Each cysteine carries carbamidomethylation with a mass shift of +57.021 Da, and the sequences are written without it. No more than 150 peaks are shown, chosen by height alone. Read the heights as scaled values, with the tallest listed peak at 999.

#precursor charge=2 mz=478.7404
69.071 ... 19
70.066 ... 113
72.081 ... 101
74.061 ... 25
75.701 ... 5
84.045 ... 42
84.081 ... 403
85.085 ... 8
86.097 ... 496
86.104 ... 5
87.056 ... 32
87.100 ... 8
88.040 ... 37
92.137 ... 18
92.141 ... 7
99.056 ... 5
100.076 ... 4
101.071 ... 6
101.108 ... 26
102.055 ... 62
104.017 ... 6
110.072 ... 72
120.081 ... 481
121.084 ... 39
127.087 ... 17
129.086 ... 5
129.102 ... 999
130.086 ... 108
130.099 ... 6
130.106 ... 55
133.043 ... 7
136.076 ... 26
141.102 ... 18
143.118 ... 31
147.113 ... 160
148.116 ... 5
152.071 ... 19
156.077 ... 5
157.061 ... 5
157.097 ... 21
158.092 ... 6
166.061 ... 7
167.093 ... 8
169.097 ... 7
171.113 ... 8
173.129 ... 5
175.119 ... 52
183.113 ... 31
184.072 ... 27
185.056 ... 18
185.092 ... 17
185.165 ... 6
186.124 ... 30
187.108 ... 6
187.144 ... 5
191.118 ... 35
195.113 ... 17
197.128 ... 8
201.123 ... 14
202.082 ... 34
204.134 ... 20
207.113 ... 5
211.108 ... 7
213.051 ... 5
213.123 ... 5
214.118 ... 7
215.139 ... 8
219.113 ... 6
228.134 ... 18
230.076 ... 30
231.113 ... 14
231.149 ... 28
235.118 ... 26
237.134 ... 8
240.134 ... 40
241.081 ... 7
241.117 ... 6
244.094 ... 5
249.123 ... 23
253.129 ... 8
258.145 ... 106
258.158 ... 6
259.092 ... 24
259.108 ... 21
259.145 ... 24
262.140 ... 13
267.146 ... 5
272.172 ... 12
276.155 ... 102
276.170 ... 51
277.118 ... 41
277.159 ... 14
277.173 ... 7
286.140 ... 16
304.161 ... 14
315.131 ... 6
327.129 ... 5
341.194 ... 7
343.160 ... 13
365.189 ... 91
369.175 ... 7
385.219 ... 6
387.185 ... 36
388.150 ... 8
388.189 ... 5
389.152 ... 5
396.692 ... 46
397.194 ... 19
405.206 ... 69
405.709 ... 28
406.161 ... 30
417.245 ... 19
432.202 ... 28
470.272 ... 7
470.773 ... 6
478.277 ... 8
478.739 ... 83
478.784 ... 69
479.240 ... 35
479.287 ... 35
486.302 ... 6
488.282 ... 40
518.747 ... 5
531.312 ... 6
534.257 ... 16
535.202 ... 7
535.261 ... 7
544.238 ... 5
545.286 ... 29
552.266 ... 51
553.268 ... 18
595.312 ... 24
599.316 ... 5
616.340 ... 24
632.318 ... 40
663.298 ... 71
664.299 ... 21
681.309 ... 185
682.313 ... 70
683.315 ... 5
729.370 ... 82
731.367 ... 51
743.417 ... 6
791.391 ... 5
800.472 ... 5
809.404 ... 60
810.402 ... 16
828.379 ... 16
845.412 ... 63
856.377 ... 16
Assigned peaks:
84.045	immonium E-H2O
84.081	immonium K-NH3
85.085	immonium K-NH3+i
101.108	immonium K
102.055	immonium E
120.081	immonium F
121.084	immonium F+i
129.102	y1-H2O
130.086	y1-NH3
130.106	y1-H2O+i
147.113	y1
148.116	y1+i
258.145	y2-H2O
258.158	b2-H2O
259.145	b2-NH3
276.155	y2
276.170	b2
277.159	y2+i
277.173	b2+i
387.185	y3-H2O
388.150	internal EFE-H2O
388.189	y3-H2O+i
396.692	y6-NH3²⁺
397.194	y6-NH3²⁺+i
406.161	internal EFE
478.739	parent²⁺
479.240	parent²⁺+i
534.257	y4-H2O
535.202	internal EFEE
535.261	y4-H2O+i
552.266	y4
553.268	y4+i
663.298	y5-H2O
664.299	y5-H2O+i
681.309	y5
682.313	y5+i
683.315	y5+2i
791.391	y6-H2O
809.404	y6
810.402	y6+i
Likeliest peptide: FKEFEEK
Confidence: firm, 98%
Other contenders: none
PTMs: none
Elemental formula: C45H65N9O14
Mass error: +1.2 ppm
Cleavages seen: 5 of 6
Source protein: Peptidase M24 (Cthe_0848, A3DDQ4)
Species: Acetivibrio thermocellus
Precursor neutral mass: 955.466 Da

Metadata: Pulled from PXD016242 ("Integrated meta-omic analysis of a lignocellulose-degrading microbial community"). Experimental condition: organism: SEM1b microbial consortium (Ruminiclostridium thermocellum, Coprothermobacter proteolyticus, Methanothermobacter thermautotrophicus and others); material: cells from culture; medium: spruce cellulose medium; time: 38 h. Peptides were produced with trypsin as the protease. Setup: Q Exactive, HCD.